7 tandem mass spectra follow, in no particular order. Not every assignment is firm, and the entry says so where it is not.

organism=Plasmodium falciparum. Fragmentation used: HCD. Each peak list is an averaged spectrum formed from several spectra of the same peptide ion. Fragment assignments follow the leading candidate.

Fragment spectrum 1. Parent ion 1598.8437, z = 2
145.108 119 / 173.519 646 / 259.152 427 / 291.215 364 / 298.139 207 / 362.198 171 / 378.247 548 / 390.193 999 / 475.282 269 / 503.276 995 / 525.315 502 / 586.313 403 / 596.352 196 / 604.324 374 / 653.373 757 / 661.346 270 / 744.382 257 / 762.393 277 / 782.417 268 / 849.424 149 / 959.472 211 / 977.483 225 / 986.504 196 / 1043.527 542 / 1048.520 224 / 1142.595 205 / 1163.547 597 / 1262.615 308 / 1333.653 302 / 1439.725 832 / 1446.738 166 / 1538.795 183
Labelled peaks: 291.215 = y1, 378.247 = y2, 525.315 = y3, 596.352 = y4, 653.373 = y5, 782.417 = y6, 986.504 = y8, 1043.527 = y9, 1142.595 = y10, 1439.725 = y13, 1538.795 = y14, 259.152 = b1, 390.193 = b2, 503.276 = b3, 604.324 = b4, 661.346 = b5, 762.393 = b6, 849.424 = b7, 977.483 = b8, 1048.520 = b9, 1163.547 = b10, 1262.615 = b11, 1333.653 = b12, 1446.738 = b13, 586.313 = b4-H2O, 744.382 = b6-H2O, 959.472 = b8-H2O, 362.198 = a2, 475.282 = a3, 298.139 = int. PAE, 145.108 = whole tag
Leading candidate: [iTRAQ4plex]-NMITGTSQADVALLVVPAEVGGFEGAFSK[iTRAQ4plex]
Match confidence: secure

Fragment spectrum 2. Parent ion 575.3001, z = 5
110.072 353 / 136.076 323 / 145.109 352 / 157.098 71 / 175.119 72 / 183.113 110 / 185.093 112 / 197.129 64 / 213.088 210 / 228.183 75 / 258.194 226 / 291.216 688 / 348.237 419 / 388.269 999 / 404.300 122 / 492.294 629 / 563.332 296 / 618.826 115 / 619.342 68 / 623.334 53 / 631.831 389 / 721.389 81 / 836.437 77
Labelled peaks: 291.216 = y1, 348.237 = y2, 492.294 = y4, 563.332 = y5, 836.437 = y7, 631.831 = b11-H2O²⁺, 157.098 = int. GV, 185.093 = int. SP, 213.088 = int. PD, 110.072 = H immonium, 145.109 = whole tag
Leading candidate: [iTRAQ4plex]-NLEGHTGVLNTVTISPDGSLC[Carbamidomethyl]ASGGK[iTRAQ4plex]
Match confidence: uncertain

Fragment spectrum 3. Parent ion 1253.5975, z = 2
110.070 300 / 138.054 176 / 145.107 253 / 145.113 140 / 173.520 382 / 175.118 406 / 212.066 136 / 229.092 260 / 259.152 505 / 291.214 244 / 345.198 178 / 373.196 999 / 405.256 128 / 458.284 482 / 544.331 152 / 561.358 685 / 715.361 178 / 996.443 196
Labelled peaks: 175.118 = y1, 561.358 = y3, 996.443 = y6, 259.152 = b1, 373.196 = b2, 544.331 = y3-NH3, 345.198 = a2, 458.284 = a3, 229.092 = int. NN, 145.107 = whole tag
Leading candidate: [iTRAQ4plex]-NNINNINNNNNIC[Carbamidomethyl]C[Carbamidomethyl]DNK[iTRAQ4plex]R
Match confidence: probable

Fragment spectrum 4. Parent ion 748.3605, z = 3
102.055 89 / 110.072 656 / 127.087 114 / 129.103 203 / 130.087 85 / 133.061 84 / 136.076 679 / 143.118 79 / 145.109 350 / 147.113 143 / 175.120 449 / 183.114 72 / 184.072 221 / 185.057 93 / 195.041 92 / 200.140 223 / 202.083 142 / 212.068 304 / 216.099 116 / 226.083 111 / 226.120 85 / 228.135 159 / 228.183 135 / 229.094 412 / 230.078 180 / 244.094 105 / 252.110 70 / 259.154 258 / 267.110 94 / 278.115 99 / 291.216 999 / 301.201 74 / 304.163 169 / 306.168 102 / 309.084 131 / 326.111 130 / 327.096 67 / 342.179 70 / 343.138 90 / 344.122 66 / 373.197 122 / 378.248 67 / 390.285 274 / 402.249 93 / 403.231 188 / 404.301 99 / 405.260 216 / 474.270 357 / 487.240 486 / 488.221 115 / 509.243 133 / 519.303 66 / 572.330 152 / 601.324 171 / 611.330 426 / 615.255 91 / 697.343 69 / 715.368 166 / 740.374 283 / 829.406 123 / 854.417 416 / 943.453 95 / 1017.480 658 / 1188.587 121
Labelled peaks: 175.120 = y1, 304.163 = y2, 403.231 = y3, 474.270 = y4, 611.330 = y5, 306.168 = y5²⁺, 740.374 = y6, 854.417 = y7, 1017.480 = y8, 509.243 = y8²⁺, 259.154 = b1, 373.197 = b2, 487.240 = b3, 697.343 = b5-NH3, 200.140 = int. NL-CO, 216.099 = int. NE-CO, 226.083 = int. NE-H2O, 228.135 = int. NL, 229.094 = int. NN, 244.094 = int. NE, 267.110 = int. EH, 278.115 = int. YN, 342.179 = int. NNL, 343.138 = int. NNN, 102.055 = E immonium, 110.072 = H immonium, 136.076 = Y immonium, 145.109 = whole tag
Leading candidate: [iTRAQ4plex]-NNNLNNNNGIYNEHAVER
Match confidence: secure

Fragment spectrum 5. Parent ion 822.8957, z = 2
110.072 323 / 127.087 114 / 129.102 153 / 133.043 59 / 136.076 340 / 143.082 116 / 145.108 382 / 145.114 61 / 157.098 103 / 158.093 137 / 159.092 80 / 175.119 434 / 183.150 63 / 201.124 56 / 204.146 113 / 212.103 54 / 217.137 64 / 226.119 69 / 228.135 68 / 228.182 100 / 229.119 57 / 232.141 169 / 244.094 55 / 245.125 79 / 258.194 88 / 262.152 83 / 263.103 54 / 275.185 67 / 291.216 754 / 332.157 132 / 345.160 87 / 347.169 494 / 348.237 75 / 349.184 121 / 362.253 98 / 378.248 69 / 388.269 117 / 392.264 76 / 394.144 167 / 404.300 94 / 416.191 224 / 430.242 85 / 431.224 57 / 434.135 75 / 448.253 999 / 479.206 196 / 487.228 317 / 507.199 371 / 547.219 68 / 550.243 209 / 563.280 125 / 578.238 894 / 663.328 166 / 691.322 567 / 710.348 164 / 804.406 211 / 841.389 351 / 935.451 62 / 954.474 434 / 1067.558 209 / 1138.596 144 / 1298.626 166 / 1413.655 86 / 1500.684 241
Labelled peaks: 175.119 = y1, 262.152 = y2, 349.184 = y3, 448.253 = y4, 563.280 = y5, 710.348 = y6, 841.389 = y7, 954.474 = y8, 1067.558 = y9, 1138.596 = y10, 1298.626 = y11, 1413.655 = y12, 232.141 = b1, 347.169 = b2, 507.199 = b3, 578.238 = b4, 691.322 = b5, 804.406 = b6, 935.451 = b7, 158.093 = y1-NH3, 245.125 = y2-NH3, 332.157 = y3-NH3, 430.242 = y4-H2O, 431.224 = y4-NH3, 204.146 = a1, 479.206 = a3, 550.243 = a4, 663.328 = a5, 263.103 = int. FD, 345.160 = int. C[Carbamidomethyl]AI, 394.144 = int. MFD, 133.043 = C(cam) immonium, 145.108 = whole tag
Leading candidate: [iTRAQ4plex]-SDC[Carbamidomethyl]AIIMFDVSSR
Match confidence: secure

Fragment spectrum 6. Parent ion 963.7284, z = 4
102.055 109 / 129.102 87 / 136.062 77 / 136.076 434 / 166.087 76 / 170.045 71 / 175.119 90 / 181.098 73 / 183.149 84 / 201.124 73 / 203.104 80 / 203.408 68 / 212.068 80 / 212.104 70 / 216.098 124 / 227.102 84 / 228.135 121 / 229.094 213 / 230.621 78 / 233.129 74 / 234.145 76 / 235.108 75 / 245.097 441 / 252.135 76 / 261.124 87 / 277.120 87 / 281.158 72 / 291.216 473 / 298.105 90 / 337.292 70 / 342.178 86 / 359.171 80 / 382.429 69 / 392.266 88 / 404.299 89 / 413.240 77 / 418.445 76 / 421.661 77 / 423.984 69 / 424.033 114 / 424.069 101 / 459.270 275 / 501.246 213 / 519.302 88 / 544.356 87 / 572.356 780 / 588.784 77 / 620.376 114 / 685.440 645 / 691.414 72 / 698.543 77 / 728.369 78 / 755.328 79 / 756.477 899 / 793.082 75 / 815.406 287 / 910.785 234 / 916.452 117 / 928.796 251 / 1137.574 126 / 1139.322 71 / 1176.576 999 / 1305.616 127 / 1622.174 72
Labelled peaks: 175.119 = y1, 501.246 = y3, 728.369 = y5, 815.406 = y6, 916.452 = y7, 1176.576 = y9, 588.784 = y9²⁺, 1305.616 = y10, 459.270 = b3, 572.356 = b4, 685.440 = b5, 756.477 = b6, 544.356 = a4, 201.124 = int. SL, 216.098 = int. SQ, 227.102 = int. EP, 228.135 = int. NI, 229.094 = int. NN, 233.129 = int. PY-CO, 235.108 = int. SF, 245.097 = int. PM[Oxidation], 261.124 = int. PY, 277.120 = int. FE, 102.055 = E immonium, 136.076 = Y immonium
Leading candidate: [iTRAQ4plex]-NSLLLAPM[Oxidation]PTASTSQILGNNESFEPYTSNIYYR
Match confidence: probable

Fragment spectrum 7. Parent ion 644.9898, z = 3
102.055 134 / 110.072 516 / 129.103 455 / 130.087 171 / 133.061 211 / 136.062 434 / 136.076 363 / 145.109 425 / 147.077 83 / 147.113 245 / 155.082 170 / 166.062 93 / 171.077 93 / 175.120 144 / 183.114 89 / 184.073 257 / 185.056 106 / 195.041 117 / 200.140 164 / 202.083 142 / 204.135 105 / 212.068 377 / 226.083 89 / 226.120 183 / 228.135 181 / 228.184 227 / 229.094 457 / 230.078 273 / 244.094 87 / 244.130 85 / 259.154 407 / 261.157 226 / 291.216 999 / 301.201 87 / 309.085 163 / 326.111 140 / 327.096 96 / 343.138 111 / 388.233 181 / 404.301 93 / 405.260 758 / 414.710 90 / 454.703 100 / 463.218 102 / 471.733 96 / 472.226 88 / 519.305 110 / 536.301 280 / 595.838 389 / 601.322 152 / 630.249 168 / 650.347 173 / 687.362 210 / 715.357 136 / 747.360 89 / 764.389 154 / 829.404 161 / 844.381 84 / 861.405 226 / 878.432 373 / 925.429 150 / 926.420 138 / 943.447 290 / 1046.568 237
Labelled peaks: 291.216 = y1, 405.260 = y2, 536.301 = y3, 650.347 = y4, 764.389 = y5, 878.432 = y6, 259.154 = b1, 388.233 = y2-NH3, 747.360 = y5-NH3, 861.405 = y6-NH3, 829.404 = y13-NH3²⁺, 925.429 = b7-NH3, 343.138 = int. NNN, 145.109 = whole tag, 926.420 = b7-NH3+i
Leading candidate: [iTRAQ4plex]-NLNNNNNINNNMNK[iTRAQ4plex]
Match confidence: secure